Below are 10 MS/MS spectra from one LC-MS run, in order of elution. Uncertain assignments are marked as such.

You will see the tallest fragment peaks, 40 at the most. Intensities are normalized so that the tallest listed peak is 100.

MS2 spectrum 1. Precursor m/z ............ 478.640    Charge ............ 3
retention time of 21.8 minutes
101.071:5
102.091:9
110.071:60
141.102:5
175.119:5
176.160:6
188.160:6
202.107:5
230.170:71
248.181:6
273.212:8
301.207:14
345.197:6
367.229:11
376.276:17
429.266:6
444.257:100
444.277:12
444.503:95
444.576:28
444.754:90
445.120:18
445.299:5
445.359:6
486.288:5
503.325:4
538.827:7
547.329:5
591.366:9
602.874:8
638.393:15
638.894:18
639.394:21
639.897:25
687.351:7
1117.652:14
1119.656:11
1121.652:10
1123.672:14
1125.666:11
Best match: [TMT6plex]-AQGK[TMT6plex]SQK[TMT6plex]
Estimated confidence: 70%
Alternatives: something else [30%]
Annotated peaks: {"101.07": "imm. Q", "230.17": "cleaved tag", "273.21": "a1", "301.21": "b1", "376.28": "y1", "429.27": "b2", "486.29": "b3", "503.33": "y5^2+", "591.37": "y3"}

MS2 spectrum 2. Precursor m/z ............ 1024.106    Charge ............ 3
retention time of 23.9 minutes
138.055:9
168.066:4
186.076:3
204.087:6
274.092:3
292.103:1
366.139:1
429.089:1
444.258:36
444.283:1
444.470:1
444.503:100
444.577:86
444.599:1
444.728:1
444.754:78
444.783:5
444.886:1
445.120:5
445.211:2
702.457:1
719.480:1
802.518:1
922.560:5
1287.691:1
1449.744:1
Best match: no confident match

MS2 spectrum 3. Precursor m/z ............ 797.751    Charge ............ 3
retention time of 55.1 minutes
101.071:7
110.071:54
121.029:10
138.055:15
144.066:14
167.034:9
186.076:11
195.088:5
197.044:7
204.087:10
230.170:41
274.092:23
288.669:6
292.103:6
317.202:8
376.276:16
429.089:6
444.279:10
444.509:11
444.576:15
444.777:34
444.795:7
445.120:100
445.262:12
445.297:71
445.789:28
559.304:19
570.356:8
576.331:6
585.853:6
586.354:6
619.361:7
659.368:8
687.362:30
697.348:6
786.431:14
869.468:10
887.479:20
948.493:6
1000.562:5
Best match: [TMT6plex]-SQNQVTIPSQDQEHGHK[TMT6plex]
Estimated confidence: 99%
Matched intensity: 36%
Annotated peaks: {"101.07": "imm. Q", "110.07": "imm. H", "230.17": "cleaved tag", "317.20": "b1", "376.28": "y1", "445.26": "b2", "559.30": "b3", "570.36": "y3", "659.37": "a4", "687.36": "b4", "786.43": "b5", "869.47": "b6-H2O", "887.48": "b6", "1000.56": "b7"}

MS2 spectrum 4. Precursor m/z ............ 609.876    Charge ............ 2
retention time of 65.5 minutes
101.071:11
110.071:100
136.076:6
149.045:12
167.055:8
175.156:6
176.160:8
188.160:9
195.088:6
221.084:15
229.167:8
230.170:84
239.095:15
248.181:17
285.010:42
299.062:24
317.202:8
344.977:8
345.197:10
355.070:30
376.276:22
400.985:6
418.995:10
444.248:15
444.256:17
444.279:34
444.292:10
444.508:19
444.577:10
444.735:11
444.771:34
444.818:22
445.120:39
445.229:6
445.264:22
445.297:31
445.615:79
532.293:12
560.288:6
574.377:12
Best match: no reliable match

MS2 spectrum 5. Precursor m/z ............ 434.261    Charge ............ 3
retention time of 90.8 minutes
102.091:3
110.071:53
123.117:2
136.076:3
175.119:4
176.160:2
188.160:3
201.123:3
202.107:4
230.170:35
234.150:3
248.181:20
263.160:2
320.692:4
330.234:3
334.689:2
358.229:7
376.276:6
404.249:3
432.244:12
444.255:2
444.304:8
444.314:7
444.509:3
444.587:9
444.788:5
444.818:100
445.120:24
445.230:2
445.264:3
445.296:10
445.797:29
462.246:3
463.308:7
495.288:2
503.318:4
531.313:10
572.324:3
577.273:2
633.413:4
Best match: [TMT6plex]-QHTELSK[TMT6plex]
Estimated confidence: 45%
Alternatives: something else [55%]
Annotated peaks: {"110.07": "imm. H", "230.17": "cleaved tag", "330.23": "a1", "358.23": "b1", "376.28": "y1", "445.30": "y2-H2O", "463.31": "y2", "495.29": "b2"}

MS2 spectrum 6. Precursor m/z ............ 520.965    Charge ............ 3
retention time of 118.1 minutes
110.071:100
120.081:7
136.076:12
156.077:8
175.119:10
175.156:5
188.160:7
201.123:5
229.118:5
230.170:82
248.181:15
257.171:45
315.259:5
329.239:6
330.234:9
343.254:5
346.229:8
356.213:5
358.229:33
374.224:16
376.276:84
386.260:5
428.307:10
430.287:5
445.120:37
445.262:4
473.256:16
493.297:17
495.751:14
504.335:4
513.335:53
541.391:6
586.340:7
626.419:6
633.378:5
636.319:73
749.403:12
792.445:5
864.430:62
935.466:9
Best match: no reliable match

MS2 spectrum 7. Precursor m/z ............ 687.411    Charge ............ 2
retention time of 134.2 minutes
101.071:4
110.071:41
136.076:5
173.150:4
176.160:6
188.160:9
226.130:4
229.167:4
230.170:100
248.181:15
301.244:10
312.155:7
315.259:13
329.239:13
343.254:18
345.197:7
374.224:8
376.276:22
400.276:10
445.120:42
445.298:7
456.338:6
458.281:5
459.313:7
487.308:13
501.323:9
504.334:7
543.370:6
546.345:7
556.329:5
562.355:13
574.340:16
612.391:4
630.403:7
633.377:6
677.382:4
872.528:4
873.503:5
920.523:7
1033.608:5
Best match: [TMT6plex]-VATPVDWK[TMT6plex]
Estimated confidence: 85%
Alternatives: something else [15%]
Matched intensity: 39%
Annotated peaks: {"230.17": "cleaved tag", "301.24": "a1", "329.24": "b1", "376.28": "y1", "400.28": "b2", "501.32": "b3", "562.36": "y2", "677.38": "y3", "873.50": "y5"}

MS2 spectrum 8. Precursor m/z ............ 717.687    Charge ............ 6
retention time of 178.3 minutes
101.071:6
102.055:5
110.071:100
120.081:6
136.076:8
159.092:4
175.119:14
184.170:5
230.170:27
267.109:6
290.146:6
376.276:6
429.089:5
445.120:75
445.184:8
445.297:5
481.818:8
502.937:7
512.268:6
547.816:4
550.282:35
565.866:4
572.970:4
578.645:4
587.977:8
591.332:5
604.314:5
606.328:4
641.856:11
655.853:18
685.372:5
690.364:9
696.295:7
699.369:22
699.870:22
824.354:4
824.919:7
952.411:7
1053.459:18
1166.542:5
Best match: [TMT6plex]-YK[TMT6plex]QESSESHNIVITEHEVAQDDHLTQQYNEDR
Estimated confidence: 90%
Matched intensity: 67%
Annotated peaks: {"101.07": "imm. Q", "102.06": "imm. E", "110.07": "imm. H", "136.08": "imm. Y", "175.12": "y1", "230.17": "cleaved tag", "267.11": "int(EH)", "290.15": "y2", "512.27": "b9^3+", "547.82": "b5^2+", "550.28": "b10^3+", "587.98": "b11^3+", "591.33": "b6^2+", "655.85": "b7^2+", "690.36": "b8-H2O^2+", "696.30": "y5", "699.37": "b8^2+", "699.87": "b8^2+ isotope", "824.35": "y6", "824.92": "b10^2+", "952.41": "y7", "1053.46": "y8", "1166.54": "y9"}

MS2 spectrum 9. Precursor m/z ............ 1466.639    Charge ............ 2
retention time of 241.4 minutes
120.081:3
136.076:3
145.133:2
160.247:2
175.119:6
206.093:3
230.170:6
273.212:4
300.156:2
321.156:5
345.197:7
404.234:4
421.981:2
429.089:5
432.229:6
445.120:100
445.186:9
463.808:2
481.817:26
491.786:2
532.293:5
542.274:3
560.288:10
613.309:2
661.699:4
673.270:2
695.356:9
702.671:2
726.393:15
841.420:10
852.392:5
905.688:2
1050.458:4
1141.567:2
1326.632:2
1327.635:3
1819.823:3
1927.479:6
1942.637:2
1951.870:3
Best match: [TMT6plex]-DSQYEM[Oxidation]DSEFEGELADDLAGFYR
Estimated confidence: 90%
Matched intensity: 34%
Annotated peaks: {"120.08": "imm. F", "136.08": "imm. Y", "175.12": "y1", "230.17": "cleaved tag", "300.16": "int(GEL)", "321.16": "y2-NH3", "345.20": "b1", "404.23": "a2", "432.23": "b2", "532.29": "a3", "542.27": "y4", "560.29": "b3", "613.31": "y5", "726.39": "y6", "841.42": "y7", "852.39": "b5", "1050.46": "b7-CH4SO", "1326.63": "y12", "1327.64": "y12 isotope"}

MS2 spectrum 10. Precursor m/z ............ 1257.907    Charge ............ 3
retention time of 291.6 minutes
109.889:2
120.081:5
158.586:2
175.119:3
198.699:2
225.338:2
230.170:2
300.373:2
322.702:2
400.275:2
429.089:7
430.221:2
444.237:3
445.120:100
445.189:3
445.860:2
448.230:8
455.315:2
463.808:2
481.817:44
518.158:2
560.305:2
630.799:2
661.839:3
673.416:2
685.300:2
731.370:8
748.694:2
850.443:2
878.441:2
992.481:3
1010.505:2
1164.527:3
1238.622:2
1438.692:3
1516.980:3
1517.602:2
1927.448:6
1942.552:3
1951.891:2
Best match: [TMT6plex]-GLC[Carbamidomethyl]GNFNGDTTDDFTTSMGIAEGTASLFVDSWR
Estimated confidence: 90%
Matched intensity: 18%
Annotated peaks: {"120.08": "imm. F", "175.12": "y1", "230.17": "cleaved tag", "400.28": "b2", "430.22": "y3-H2O", "448.23": "y3", "560.31": "b3", "731.37": "b5", "850.44": "a6", "878.44": "b6", "992.48": "b7", "1164.53": "b9", "1238.62": "y11", "1438.69": "y13"}

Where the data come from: The specimen is from Homo sapiens. The sample: material: seminal plasma. Cleaved with trypsin. Measured on LTQ Orbitrap Velos (HCD).